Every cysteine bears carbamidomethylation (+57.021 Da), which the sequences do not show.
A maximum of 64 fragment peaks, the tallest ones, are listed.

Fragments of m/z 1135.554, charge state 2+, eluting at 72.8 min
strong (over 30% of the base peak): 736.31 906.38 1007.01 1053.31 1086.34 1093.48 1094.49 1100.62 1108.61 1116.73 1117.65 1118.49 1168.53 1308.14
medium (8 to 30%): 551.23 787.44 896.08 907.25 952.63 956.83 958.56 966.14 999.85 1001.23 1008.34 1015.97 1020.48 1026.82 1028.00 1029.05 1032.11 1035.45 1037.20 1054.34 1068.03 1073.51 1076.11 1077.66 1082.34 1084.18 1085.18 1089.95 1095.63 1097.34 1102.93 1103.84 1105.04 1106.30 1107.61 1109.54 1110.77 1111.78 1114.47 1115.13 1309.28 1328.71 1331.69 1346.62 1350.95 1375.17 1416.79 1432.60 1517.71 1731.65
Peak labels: y4 at 551.23; y6 at 736.31; y8 at 906.38; y10 at 1168.53; y11 at 1331.69; y12 at 1432.60; y15 at 1731.65; y17^2 at 958.56; y18^2 at 1007.01; b13-H2O at 1346.62; y8 M+1 at 907.25
Candidate: ASVPALGLETYYVAVGQDCEK [90%]
Modifications: only the fixed ones; Formula: C100H156N24O34S; Calculated mass: 2269.0936 Da; Explained intensity: 21%; Bonds covered: 9 of 20; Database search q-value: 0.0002; Observed mass: 2269.093 Da; Order taken from the database: A1-V3, A5-L6, G7-E9, Y12-V13, A14-V15, G16-Q17, D18-K21

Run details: Digestion was done with trypsin. Fragmentation mode: CID. Low-resolution MS/MS; allow 0.5 m/z on fragment masses.